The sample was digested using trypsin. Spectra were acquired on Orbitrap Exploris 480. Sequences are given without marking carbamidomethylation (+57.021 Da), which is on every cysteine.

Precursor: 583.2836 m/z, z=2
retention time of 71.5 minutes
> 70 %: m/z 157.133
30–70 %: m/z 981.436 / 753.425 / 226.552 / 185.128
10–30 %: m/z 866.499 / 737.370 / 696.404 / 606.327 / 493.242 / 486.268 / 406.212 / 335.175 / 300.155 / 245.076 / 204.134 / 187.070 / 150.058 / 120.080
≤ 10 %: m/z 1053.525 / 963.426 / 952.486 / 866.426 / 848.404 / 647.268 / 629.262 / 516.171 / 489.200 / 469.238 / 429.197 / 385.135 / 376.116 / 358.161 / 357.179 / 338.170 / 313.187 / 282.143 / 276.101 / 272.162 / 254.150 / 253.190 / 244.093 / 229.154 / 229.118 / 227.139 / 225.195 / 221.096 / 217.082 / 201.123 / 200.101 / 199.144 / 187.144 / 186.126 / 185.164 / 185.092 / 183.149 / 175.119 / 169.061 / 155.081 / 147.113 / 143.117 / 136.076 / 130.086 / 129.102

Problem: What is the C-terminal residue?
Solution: Lysine [K].

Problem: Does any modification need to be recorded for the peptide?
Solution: No, nothing to report.

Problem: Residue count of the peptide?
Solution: Length: 11 residues.

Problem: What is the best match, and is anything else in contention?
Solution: ALDEMLSAMGK - 99%

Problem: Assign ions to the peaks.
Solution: 157.133: a2, 981.436: y9, 185.128: b2, 493.242: y5, 300.155: b3, 606.327: y6, 204.134: y2, 737.370: y7, 245.076: DE internal, 335.175: y3, 406.212: y4, 376.116: DEM internal, 129.102: y1-18, 229.118: LD internal, 147.113: y1, 272.162: a3, 201.123: LS internal, 217.082: DE-28 internal, 429.197: b4, 489.200: LDEM internal, 963.426: y9-18, 358.161: LDE internal, 130.086: y1-17, 848.404: y8-18, 282.143: b3-18

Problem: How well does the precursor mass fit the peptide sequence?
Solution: Error +0.7 ppm vs. calculated m/z 583.2832.

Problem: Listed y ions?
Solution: y1, y2, y3, y4, y5, y6, y7 and y9.

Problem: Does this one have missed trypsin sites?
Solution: None present.